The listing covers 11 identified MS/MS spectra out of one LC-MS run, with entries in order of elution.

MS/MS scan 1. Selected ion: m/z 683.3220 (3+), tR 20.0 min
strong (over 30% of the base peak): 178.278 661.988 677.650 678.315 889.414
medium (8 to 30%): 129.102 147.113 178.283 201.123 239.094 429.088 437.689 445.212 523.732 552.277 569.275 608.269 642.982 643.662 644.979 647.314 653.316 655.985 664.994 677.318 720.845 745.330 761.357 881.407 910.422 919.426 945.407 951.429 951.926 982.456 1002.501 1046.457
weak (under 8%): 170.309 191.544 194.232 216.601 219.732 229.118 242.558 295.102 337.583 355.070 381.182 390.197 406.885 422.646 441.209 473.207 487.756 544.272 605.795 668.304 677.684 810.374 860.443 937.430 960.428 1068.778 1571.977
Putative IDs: {"DIDRFNQLTAEHQM(+15.99)GEK": "almost certain, 99%"}
Formula: C85H134N26O31S | Precursor mass error: +0.6 ppm | Order not shown by the fragments: D3-F5, Q13-E16
Labelled peaks:
* 129.10 = y1-H2O
* 147.11 = y1
* 201.12 = a2
* 229.12 = b2
* 381.18 = b6 2+
* 437.69 = y7 2+
* 441.21 = y8-CH4SO 2+
* 445.21 = b7 2+
* 473.21 = y8 2+
* 523.73 = y9 2+
* 544.27 = y5-CH4SO
* 552.28 = b9 2+
* 608.27 = y5
* 644.98 = y16 3+
* 647.31 = b5
* 661.99 = precursor-CH4SO 3+
* 677.32 = precursor-H2O 3+
* 677.65 = precursor-NH3 3+
* 720.85 = b12 2+
* 745.33 = y6
* 761.36 = b6
* 810.37 = y7-CH4SO
* 881.41 = y8-CH4SO
* 889.41 = b7
* 910.42 = y15 2+
* 945.41 = y8
* 951.43 = b16 2+
* 951.93 = b16 2+ 13C
* 982.46 = y9-CH4SO
* 1002.50 = b8
* 1046.46 = y9

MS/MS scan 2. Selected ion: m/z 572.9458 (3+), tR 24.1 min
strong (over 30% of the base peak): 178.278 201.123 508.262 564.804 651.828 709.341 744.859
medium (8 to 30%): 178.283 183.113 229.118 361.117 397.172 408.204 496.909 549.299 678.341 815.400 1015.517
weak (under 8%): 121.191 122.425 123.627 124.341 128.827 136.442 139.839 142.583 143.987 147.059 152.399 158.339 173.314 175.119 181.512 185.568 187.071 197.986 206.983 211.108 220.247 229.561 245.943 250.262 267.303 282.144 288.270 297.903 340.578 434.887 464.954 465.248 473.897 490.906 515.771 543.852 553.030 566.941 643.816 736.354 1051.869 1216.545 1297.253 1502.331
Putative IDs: {"EVADC[+71.0371]LSLHESTVSR": "highly likely, 90%"}
Labelled peaks:
* 175.12 = y1
* 187.07 = int(AD)
* 201.12 = a2
* 211.11 = b2-H2O
* 229.12 = b2
* 282.14 = b3-H2O
* 361.12 = int(ADC[+71.0371])
* 397.17 = b4-H2O
* 408.20 = y7 2+
* 496.91 = y13 3+
* 508.26 = y9 2+
* 549.30 = y5
* 564.80 = y10 2+
* 566.94 = precursor-H2O 3+
* 651.83 = y11 2+
* 678.34 = y6
* 709.34 = y12 2+
* 744.86 = y13 2+
* 815.40 = y7
* 1015.52 = y9

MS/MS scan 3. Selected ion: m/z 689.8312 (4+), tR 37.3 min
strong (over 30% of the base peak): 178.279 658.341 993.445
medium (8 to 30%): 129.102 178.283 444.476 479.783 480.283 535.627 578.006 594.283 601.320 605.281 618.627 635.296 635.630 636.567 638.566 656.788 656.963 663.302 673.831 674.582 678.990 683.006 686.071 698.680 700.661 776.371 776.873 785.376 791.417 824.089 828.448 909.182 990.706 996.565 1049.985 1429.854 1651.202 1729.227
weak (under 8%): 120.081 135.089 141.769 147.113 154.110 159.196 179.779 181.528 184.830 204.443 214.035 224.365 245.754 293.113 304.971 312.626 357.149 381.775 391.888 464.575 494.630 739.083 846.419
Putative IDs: {"EYNGQYHVLHGAISPM(+15.99)DGIGPEDIK": "highly likely, 90%"}
Formula: C121H182N32O40S | Precursor mass error: +1.6 ppm | Order not shown by the fragments: E1-Y2, N3-S14, P15-M16, P21-I24
Labelled peaks:
* 129.10 = y1-H2O
* 147.11 = y1
* 293.11 = b2
* 594.28 = y11 2+
* 601.32 = y5
* 605.28 = b16 3+
* 658.34 = y6
* 673.83 = precursor-CH4SO 4+
* 776.37 = b14-H2O 2+
* 776.87 = b14-H2O 2+ 13C
* 785.38 = b14 2+
* 828.45 = y8
* 993.45 = b18 2+
* 1049.99 = b19 2+

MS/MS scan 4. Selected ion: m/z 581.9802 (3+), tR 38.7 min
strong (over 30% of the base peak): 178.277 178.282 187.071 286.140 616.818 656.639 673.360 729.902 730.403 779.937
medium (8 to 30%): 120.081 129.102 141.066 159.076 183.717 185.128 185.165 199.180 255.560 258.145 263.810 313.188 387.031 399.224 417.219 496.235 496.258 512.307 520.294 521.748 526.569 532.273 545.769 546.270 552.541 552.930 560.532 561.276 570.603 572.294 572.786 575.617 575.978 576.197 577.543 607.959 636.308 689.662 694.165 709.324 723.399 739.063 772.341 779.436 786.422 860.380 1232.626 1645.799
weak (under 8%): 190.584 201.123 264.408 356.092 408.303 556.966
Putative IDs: {"GEVIIAQFTEHTSAIK": "highly likely, 90%"}
Formula: C78H126N20O25 | Precursor mass error: -0.9 ppm | Order not shown by the fragments: G1-E2, A6-K16
Labelled peaks:
* 120.08 = immonium F
* 129.10 = y1-H2O
* 159.08 = a2
* 187.07 = b2
* 201.12 = y4-NH3 2+
* 258.15 = a3
* 286.14 = b3
* 313.19 = int(IAQ)
* 399.22 = b4
* 512.31 = b5
* 572.29 = y10-H2O 2+
* 572.79 = y10-NH3 2+
* 575.98 = precursor-H2O 3+
* 616.82 = y11 2+
* 673.36 = y12 2+
* 729.90 = y13 2+
* 730.40 = y13 2+ 13C
* 779.44 = y14 2+
* 1232.63 = y11

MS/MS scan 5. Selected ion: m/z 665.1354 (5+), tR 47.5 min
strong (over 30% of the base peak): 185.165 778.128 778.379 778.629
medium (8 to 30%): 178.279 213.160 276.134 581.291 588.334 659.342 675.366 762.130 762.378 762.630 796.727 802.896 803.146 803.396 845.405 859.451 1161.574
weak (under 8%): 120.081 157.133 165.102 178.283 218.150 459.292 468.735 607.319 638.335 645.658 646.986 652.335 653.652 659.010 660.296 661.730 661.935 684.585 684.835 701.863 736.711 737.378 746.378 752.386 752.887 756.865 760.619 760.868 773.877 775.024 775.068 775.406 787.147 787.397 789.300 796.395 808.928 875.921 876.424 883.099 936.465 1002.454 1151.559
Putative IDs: {"IVADRDTDDILGVHM(+15.99)IGPHVTDM(+15.99)ISEAGLAK": "highly likely, 90%"}
Formula: C141H233N39O49S2 | Precursor mass error: +0.8 ppm | Order not shown by the fragments: I1-V2, A3-I10, L11-V13, H14-P18, H19-V20, T21-D22, A27-L29, A30-K31
Labelled peaks:
* 185.17 = a2
* 213.16 = b2
* 218.15 = y2
* 459.29 = y5
* 588.33 = y6
* 645.66 = b18 3+
* 646.99 = y18 3+
* 652.34 = b6-H2O
* 661.73 = precursor-NH3 5+
* 661.94 = precursor-NH3 5+ 13C
* 675.37 = y7
* 736.71 = y21 3+
* 762.38 = y15-H2O 2+
* 796.40 = b22 3+
* 796.73 = b22 3+ 13C
* 845.41 = b23 3+
* 883.10 = b24 3+
* 1151.56 = y11

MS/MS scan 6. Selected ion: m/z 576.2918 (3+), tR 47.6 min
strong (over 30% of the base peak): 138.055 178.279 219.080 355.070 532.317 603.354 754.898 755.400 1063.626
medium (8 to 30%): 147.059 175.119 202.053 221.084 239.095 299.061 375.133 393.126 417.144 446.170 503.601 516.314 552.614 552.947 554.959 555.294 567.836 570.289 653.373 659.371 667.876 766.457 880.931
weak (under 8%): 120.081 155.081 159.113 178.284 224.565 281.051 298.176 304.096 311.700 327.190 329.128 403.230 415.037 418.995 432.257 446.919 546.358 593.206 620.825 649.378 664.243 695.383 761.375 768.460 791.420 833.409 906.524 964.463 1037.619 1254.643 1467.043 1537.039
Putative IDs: {"AM[+15.9949]C[+71.0371]EAAPSIIHLLDR": "highly likely, 90%"}
Labelled peaks:
* 155.08 = b2-CH4SO
* 175.12 = y1
* 219.08 = b2
* 298.18 = int(PSI)
* 327.19 = y5 2+
* 329.13 = b3-CH4SO
* 375.13 = int(C[+71.0371]EA)
* 393.13 = b3
* 403.23 = y3
* 446.17 = int(C[+71.0371]EAA)
* 503.60 = y13 3+
* 516.31 = y4
* 532.32 = y9 2+
* 552.61 = y14 3+
* 552.95 = y14 3+ 13C
* 554.96 = precursor-CH4SO 3+
* 567.84 = y10 2+
* 570.29 = precursor-H2O 3+
* 593.21 = b5
* 603.35 = y11 2+
* 653.37 = y5
* 664.24 = b6
* 667.88 = y12 2+
* 754.90 = y13 2+
* 755.40 = y13 2+ 13C
* 766.46 = y6
* 1063.63 = y9

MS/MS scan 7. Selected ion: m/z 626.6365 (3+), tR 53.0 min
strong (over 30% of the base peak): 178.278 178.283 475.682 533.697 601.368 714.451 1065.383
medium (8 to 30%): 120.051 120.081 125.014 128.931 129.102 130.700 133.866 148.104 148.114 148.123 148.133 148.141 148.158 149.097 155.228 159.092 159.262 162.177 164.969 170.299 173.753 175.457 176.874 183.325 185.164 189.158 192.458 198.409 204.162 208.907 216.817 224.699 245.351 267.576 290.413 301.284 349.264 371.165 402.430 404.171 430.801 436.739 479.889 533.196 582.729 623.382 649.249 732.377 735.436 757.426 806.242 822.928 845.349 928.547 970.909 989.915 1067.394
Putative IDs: {"M(+15.99)KEDEWDDVININLK": "highly likely, 90%"}
Formula: C81H128N20O29S | Precursor mass error: -0.0 ppm | Order not shown by the fragments: M1-E5, W6-D7, N11-K15
Labelled peaks:
* 129.10 = y1-H2O
* 159.09 = immonium W
* 475.68 = b7 2+
* 533.20 = b8 2+
* 582.73 = b9 2+
* 601.37 = y5
* 649.25 = b5
* 714.45 = y6
* 928.55 = y8
* 1065.38 = b8

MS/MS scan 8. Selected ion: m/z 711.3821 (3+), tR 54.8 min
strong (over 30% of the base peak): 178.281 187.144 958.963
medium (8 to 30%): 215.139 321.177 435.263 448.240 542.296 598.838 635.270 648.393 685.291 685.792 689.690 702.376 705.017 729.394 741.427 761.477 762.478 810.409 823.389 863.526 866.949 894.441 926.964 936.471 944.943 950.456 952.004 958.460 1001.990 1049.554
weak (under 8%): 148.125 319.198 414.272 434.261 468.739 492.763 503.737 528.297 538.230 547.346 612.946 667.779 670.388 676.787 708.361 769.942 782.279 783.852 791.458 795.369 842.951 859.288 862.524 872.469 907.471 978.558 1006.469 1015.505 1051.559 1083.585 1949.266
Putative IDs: {"FKQEPVPSAVILDM(+15.99)LETAK": "highly likely, 90%"}
Formula: C96H158N22O30S | Precursor mass error: +0.5 ppm | Order not shown by the fragments: F1-V6, P7-A9, M14-L15, T17-K19
Labelled peaks:
* 319.20 = y3
* 448.24 = y4
* 468.74 = y8 2+
* 492.76 = b9 2+
* 542.30 = b10 2+
* 598.84 = b11 2+
* 702.38 = y13 2+
* 708.36 = y6
* 729.39 = b6
* 823.39 = y7
* 842.95 = b15 2+
* 872.47 = y8-CH4SO
* 907.47 = b16 2+
* 936.47 = y8
* 1049.55 = y9
* 1083.59 = b10

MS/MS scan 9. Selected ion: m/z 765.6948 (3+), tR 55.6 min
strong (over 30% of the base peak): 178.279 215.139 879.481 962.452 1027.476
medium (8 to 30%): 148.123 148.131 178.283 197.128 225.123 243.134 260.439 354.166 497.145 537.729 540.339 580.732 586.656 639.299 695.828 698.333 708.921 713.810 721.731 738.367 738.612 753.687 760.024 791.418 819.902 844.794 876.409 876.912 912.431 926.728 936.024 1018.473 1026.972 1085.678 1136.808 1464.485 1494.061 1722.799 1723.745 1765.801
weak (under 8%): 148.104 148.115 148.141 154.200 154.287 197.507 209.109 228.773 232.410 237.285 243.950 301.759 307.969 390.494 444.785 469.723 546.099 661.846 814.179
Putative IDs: {"EIETADFVHSDAEIVSFEEK": "highly likely, 90%"}
Formula: C101H151N23O38 | Precursor mass error: +1.5 ppm | Order not shown by the fragments: E1-I2, T4-A5, D6-V8, H9-I14, S16-K20
Labelled peaks:
* 215.14 = a2
* 225.12 = b2-H2O
* 243.13 = b2
* 354.17 = b3-H2O
* 639.30 = y5
* 695.83 = y12 2+
* 713.81 = b13-H2O 2+
* 738.37 = y6
* 760.02 = precursor-NH3 3+
* 876.41 = y15 2+
* 876.91 = y15 2+ 13C
* 962.45 = y17 2+
* 1026.97 = y18 2+
* 1027.48 = y18 2+ 13C

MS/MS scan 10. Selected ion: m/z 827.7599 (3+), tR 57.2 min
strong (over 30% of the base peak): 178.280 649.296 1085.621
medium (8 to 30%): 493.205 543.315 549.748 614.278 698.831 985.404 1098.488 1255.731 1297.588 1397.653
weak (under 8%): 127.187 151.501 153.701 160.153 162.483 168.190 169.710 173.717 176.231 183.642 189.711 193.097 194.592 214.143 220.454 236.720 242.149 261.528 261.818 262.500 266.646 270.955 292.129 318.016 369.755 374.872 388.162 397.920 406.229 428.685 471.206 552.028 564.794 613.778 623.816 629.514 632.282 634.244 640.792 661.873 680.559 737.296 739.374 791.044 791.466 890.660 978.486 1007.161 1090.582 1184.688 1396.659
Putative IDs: {"HTDINM(+15.99)EQLQAVPELNILTASK": "highly likely, 90%"}
Formula: C106H177N29O37S | Precursor mass error: -0.1 ppm | Order not shown by the fragments: H1-Q8, P13-L18, T19-K22
Labelled peaks:
* 242.15 = int(QL)
* 406.23 = y4
* 493.21 = b8 2+
* 543.32 = y10 2+
* 549.75 = b9 2+
* 613.78 = b10 2+
* 614.28 = b10 2+ 13C
* 649.30 = b11 2+
* 698.83 = b12 2+
* 985.40 = b8
* 1085.62 = y10
* 1098.49 = b9
* 1184.69 = y11
* 1255.73 = y12
* 1297.59 = b11
* 1396.66 = b12
* 1397.65 = b12 13C

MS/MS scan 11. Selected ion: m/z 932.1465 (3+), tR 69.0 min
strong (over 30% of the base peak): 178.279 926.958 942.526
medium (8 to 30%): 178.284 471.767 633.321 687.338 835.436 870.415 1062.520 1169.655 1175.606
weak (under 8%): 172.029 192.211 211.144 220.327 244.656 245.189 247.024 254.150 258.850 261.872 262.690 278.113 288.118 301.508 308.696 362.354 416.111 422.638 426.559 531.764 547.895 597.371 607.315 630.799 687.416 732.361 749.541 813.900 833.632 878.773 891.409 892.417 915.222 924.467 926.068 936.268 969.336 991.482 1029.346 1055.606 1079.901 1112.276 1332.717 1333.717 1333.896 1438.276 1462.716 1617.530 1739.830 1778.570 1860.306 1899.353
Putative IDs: {"YSGARDELVAISEAYNIPLVETQAGK": "highly likely, 90%"}
Formula: C123H196N32O42 | Precursor mass error: -0.3 ppm | Order not shown by the fragments: Y1-L8, S12-A14, P18-V20, E21-K26
Labelled peaks:
* 211.14 = int(IP)
* 278.11 = int(YN)
* 288.12 = int(SEA)
* 471.77 = y9 2+
* 531.76 = b10 2+
* 633.32 = y6
* 687.34 = b13-H2O 2+
* 870.42 = b16 2+
* 892.42 = b8
* 926.96 = b17 2+
* 942.53 = y9
* 991.48 = b9
* 1055.61 = y10
* 1062.52 = b10
* 1169.66 = y11
* 1175.61 = b11
* 1332.72 = y12
* 1333.72 = y12 13C
* 1462.72 = b14
* 1739.83 = b16

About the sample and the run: In terms of species, the sample is from Bacillus subtilis subsp. subtilis str. 168. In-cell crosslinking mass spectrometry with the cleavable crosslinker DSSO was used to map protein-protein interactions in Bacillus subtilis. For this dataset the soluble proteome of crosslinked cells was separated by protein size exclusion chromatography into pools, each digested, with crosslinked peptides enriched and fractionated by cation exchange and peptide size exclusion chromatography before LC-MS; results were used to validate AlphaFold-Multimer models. Cells crosslinked in suspension with DSSO, lysed; soluble proteome fractionated by protein SEC into pools; tryptic digestion; crosslinked peptides enriched by SCX and separated by peptide SEC; Orbitrap Fusion Lumos or Q Exactive HF LC-MS/MS. The digestion used trypsin. Run on Orbitrap Fusion Lumos.